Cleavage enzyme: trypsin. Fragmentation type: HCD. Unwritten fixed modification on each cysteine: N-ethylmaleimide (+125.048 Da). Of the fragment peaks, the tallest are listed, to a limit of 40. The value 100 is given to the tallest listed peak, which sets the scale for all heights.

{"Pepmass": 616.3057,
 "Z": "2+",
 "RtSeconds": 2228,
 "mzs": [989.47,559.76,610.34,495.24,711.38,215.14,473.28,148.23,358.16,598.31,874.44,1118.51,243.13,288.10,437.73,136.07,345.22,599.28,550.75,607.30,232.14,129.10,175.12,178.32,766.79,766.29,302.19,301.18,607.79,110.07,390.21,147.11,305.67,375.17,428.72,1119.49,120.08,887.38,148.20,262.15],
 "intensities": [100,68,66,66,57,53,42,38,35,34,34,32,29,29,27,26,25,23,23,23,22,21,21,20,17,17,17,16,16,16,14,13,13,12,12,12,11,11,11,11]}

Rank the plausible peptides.
IEDYTHQIGR
Conf.: 0.99
Other contenders: n/a

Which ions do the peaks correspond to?
| m/z | ion |
|---|---|
| 110.07 | immonium H |
| 136.07 | immonium Y |
| 175.12 | y1 |
| 215.14 | a2 |
| 232.14 | y2 |
| 243.13 | b2 |
| 305.67 | y5 2+ |
| 345.22 | y3 |
| 358.16 | b3 |
| 428.72 | y7-H2O 2+ |
| 437.73 | y7 2+ |
| 473.28 | y4 |
| 495.24 | y8 2+ |
| 550.75 | y9-H2O 2+ |
| 559.76 | y9 2+ |
| 607.30 | prec-H2O 2+ |
| 607.79 | prec-NH3 2+ |
| 610.34 | y5 |
| 711.38 | y6 |
| 874.44 | y7 |
| 887.38 | b7 |
| 989.47 | y8 |
| 1118.51 | y9 |